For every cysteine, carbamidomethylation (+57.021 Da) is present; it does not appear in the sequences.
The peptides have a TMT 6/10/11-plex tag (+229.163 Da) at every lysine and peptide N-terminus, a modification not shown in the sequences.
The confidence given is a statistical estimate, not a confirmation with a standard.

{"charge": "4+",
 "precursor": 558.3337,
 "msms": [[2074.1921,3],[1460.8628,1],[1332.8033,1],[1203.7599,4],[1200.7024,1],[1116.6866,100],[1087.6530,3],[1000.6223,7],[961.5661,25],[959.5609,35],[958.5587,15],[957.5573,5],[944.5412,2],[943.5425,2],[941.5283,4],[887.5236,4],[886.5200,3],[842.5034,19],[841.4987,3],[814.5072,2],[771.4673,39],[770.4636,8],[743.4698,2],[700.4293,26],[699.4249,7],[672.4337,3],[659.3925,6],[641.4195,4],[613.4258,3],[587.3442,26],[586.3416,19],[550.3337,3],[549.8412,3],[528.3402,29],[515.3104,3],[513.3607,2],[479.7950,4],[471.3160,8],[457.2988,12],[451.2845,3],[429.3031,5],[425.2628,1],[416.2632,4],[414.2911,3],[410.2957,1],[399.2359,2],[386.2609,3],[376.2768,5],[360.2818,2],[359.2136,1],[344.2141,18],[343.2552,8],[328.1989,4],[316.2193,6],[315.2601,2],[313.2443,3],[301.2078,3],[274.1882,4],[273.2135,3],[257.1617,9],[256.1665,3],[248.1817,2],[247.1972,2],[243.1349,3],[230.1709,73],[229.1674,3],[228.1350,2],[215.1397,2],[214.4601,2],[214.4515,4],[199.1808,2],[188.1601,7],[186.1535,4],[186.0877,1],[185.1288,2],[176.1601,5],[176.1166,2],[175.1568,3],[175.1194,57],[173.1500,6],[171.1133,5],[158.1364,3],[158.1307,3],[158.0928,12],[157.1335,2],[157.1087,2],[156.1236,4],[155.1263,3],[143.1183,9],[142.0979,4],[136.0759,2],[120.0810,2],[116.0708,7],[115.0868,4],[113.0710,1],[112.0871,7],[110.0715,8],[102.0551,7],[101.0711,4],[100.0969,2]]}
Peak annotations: tag ion 230.1709, y1 175.1194, b3 528.3402, y11(3+) 587.3442, y1-NH3 158.0928, b2 471.3160, b1 343.2552, b5 770.4636, Imm-R-NH3 112.0871, Imm-E 102.0551, Imm-Q 101.0711, b4 641.4195, y6 1203.7599, a4 613.4258, y12(2+) 944.5412, a1 315.2601, y1-H2O 157.1087, y8 1460.8628, y7 1332.8033
Leading candidate: LQGLEQEAENKKR - 0.99
PTMs: only the fixed ones
Elemental formula: C88[13C]12H171N24[15N]3O29
Theoretical neutral mass: 2229.3050 Da
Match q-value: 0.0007
From protein: Cingulin (CGN, Q9P2M7)
Residues: 943-955
Taxon: Homo sapiens
Observed mass: 2229.306 Da

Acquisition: The specimen is from Homo sapiens. The sample: strain: iPSC line with NKX2-1 GFP and SFTPC tdTomato reporters; material: iPSC-derived alveolar epithelial type 2 cells; genotype: doxycycline-inducible KRAS G12D in AAVS1; extract: whole proteome; tmt mix: doxycycline vs vehicle. Proteins were digested with trypsin. Acquired on Q Exactive HF-X. Processing: isotope clusters collapsed and converted to charge 1; other peaks left as measured.